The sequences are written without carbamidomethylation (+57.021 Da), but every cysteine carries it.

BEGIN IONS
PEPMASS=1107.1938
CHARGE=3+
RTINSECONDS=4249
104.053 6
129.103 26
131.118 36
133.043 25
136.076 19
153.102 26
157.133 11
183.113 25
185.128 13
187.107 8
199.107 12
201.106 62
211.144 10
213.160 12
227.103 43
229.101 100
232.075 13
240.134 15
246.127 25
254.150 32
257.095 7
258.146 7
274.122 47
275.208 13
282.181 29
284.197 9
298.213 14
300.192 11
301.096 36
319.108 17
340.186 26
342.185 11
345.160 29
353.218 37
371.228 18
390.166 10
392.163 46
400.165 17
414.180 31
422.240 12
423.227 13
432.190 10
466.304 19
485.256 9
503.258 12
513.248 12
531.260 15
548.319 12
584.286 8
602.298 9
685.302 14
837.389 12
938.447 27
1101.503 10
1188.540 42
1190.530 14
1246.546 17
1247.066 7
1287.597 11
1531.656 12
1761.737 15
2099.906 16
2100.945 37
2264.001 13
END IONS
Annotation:
m/z 104.05: imm(M)
m/z 129.10: y1-18
m/z 133.04: imm(C(cam))
m/z 136.08: imm(Y)
m/z 240.13: int. ASV-18
m/z 246.13: a2
m/z 258.15: int. ASV
m/z 274.12: b2
m/z 275.21: y2
m/z 282.18: int. ALP
m/z 284.20: int. VLA
m/z 298.21: int. LAL
m/z 300.19: int. SVL
m/z 301.10: int. CAS-18
m/z 319.11: int. CAS
m/z 340.19: int. PEL
m/z 342.19: int. LPM
m/z 345.16: b3
m/z 371.23: int. ASVL
m/z 390.17: int. YPE
m/z 392.16: int. PMY
m/z 414.18: b4-18
m/z 432.19: b4
m/z 513.25: b5-18
m/z 531.26: b5
m/z 548.32: y4
m/z 685.30: int. PELTED
m/z 837.39: y6
m/z 938.45: y7
m/z 1101.50: y8
m/z 1188.54: y9
m/z 1246.55: y20(2+)
m/z 1287.60: y10
m/z 1531.66: y12
m/z 1761.74: y14
m/z 2100.95: y17
m/z 2264.00: y18
Leading candidate: LCASVLALPMYPELTEDEVSYTCECIKK
P(correct): 98%
Other candidates: none
Bond coverage: 16 of 27 | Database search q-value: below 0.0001 | Observed mass: 3318.560 Da | Residues the ladder does not order: L1-C2, L6-L8, P9-M10, P12-L14, T15-E16, D17-E18, C23-E24, C25-I26

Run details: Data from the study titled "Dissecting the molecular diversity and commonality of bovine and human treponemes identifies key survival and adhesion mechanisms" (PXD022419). Sample conditions: material: cell pellet. Peptides were produced with trypsin as the protease. The instrument was Q Exactive.